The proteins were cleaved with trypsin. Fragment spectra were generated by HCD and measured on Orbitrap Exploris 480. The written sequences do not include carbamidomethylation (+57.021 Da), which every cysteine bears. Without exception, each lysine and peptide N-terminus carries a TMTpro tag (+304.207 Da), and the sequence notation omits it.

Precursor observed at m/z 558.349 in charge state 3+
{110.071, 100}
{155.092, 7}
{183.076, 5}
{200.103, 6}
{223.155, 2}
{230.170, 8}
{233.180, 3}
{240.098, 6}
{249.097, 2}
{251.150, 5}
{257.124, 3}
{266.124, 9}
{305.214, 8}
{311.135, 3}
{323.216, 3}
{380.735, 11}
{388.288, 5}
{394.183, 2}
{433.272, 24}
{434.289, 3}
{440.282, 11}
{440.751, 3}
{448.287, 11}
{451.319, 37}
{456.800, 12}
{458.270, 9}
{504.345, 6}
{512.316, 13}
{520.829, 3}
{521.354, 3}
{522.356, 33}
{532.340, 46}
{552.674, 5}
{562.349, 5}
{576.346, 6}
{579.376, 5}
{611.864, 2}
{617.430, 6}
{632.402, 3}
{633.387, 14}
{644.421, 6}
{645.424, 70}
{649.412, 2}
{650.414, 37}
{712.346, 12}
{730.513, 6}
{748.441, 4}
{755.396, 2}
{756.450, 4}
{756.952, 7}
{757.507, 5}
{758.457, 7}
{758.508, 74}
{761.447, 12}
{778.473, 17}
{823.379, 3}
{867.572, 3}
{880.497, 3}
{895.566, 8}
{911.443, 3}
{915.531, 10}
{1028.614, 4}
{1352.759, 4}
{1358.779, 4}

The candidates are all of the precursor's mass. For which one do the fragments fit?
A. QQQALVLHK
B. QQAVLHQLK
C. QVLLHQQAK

Choice C (QVLLHQQAK).

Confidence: 0.99
Matched peaks: 451.319 -> y1, 522.356 -> y2, 650.414 -> y3, 778.473 -> y4, 915.531 -> y5, 458.270 -> y5^2+, 1028.614 -> y6, 433.272 -> b1, 532.340 -> b2, 645.424 -> b3, 758.508 -> b4, 895.566 -> b5, 448.287 -> b5^2+, 512.316 -> b6^2+, 576.346 -> b7^2+, 611.864 -> b8^2+, 434.289 -> y1-NH3, 632.402 -> y3-H2O, 633.387 -> y3-NH3, 761.447 -> y4-NH3, 504.345 -> a2, 617.430 -> a3, 730.513 -> a4, 867.572 -> a5, 552.674 -> precursor-NH3^3+, 200.103 -> internal QA, 223.155 -> internal LH-CO, 251.150 -> internal LH, 257.124 -> internal QQ, 266.124 -> internal HQ, 394.183 -> internal HQQ, 110.071 -> imm H, 305.214 -> intact tag